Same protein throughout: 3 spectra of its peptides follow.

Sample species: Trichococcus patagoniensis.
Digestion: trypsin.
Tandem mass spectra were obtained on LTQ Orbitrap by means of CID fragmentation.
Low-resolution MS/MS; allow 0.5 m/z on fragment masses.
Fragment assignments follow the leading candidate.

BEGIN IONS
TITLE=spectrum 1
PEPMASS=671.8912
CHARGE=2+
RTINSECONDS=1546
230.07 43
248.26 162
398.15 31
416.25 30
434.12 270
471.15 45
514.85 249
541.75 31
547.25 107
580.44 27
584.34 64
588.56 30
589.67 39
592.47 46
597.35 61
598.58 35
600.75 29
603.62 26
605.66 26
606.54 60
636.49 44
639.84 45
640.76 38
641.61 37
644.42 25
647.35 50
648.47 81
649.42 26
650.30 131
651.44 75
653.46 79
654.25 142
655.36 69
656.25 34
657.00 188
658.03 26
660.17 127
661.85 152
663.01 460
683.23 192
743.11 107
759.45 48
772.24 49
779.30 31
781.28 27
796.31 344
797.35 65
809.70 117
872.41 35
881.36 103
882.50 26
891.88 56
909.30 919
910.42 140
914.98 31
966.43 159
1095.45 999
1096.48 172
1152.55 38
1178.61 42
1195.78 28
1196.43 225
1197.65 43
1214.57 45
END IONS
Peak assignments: {"248.26": "y_2 +TK", "434.12": "y_4 +GE", "547.25": "y_5 +I", "660.17": "y_6 +L", "759.45": "y_7 +V", "872.41": "y_8 +I", "514.85": "y_9^2 +R", "600.75": "y_11^2 +GD", "471.15": "b_5", "584.34": "b_6 +I", "683.23": "b_7 +V", "796.31": "b_8 +L", "909.30": "b_9 +I", "966.43": "b_10 +G", "1095.45": "b_11 +E", "1196.43": "b_12 +T", "230.07": "y_2-18", "779.30": "b_8-17", "1178.61": "b_12-18", "881.36": "a_9", "663.01": "p-18^2", "797.35": "b_8+i", "910.42": "b_9+i", "1096.48": "b_11+i"}
Proposed sequence: AAGDRIVLIGETK
P(correct): 99%
Alternative assignments: none close

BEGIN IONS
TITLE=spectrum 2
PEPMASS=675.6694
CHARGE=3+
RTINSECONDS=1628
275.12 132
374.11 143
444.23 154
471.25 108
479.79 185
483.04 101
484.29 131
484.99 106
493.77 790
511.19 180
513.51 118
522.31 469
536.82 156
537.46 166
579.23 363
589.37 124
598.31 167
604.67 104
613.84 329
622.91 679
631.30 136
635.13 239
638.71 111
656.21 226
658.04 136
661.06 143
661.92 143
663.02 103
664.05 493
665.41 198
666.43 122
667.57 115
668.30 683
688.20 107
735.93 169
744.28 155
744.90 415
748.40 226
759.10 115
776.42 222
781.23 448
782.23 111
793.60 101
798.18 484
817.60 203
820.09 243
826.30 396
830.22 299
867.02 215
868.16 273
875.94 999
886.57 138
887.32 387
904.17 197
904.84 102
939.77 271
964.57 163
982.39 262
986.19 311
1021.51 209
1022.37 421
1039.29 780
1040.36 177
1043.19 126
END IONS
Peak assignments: {"275.12": "y_3 +GAK", "374.11": "y_4 +V", "668.30": "y_6 +MY", "781.23": "y_7 +I", "868.16": "y_8 +S", "982.39": "y_9 +N", "1039.29": "y_10 +G", "598.31": "y_12^2 +GV", "688.20": "b_6", "759.10": "b_7 +A", "830.22": "b_8 +A", "887.32": "b_9 +G", "444.23": "b_9^2", "986.19": "b_10 +V", "493.77": "b_10^2", "1043.19": "b_11 +G", "522.31": "b_11^2", "579.23": "b_12^2 +N", "622.91": "b_13^2 +S", "744.90": "b_15^2 +IM", "875.94": "b_17^2 +YV", "904.17": "b_18^2 +G", "939.77": "b_19^2 +A", "613.84": "b_13-18^2", "826.30": "b_16^2 or y_17^2", "782.23": "y_7+i", "1040.36": "y_10+i"}
Proposed sequence: DMQKGQAAGVGNSIMYVGAK
P(correct): 99%
Alternative assignments: none close

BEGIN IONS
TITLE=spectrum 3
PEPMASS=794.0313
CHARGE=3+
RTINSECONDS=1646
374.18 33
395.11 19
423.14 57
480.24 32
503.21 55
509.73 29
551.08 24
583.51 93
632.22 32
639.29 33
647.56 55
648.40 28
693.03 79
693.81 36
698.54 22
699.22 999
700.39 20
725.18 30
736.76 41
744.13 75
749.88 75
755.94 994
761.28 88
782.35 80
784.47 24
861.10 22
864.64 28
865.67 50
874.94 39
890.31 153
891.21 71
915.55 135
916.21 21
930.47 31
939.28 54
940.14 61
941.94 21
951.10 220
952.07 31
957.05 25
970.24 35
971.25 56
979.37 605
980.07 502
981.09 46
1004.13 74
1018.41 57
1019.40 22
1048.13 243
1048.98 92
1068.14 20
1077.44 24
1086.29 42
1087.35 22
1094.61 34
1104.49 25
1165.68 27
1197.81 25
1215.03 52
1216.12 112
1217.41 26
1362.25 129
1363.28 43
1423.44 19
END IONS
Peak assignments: {"374.18": "y_3 +AQR", "503.21": "y_4 +E", "632.22": "y_5 +E", "761.28": "y_6 +E", "890.31": "y_7 +E", "1018.41": "y_8 +K", "509.73": "y_8^2", "1423.44": "y_11 +EEF", "755.94": "y_12^2 +S", "915.55": "y_15^2 +TFA", "951.10": "y_16^2 +A", "979.37": "y_17^2 +G", "1048.13": "y_18^2 +H", "699.22": "y_18^3", "1104.49": "y_19^2 +I", "423.14": "b_4", "480.24": "b_5 +G", "874.94": "b_16^2", "1004.13": "b_18^2 +EE", "583.51": "y_9^2 or b_16^3", "891.21": "y_7+i", "1019.40": "y_8+i"}
Proposed sequence: DGIHGATFASEEFKEEEEAQR
P(correct): 99%
Alternative assignments: none close

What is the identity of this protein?
Phosphoribosylformylglycinamidine synthase subunit PurL (purL, A0A2T5IIH5).

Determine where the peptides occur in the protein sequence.
DMQKGQAAGVGNSIMYVGAK (198-217), DGIHGATFASEEFKEEEEAQR (221-241), AAGDRIVLIGETK (577-589).

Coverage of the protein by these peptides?
In residues: 54 of 742, or 7%.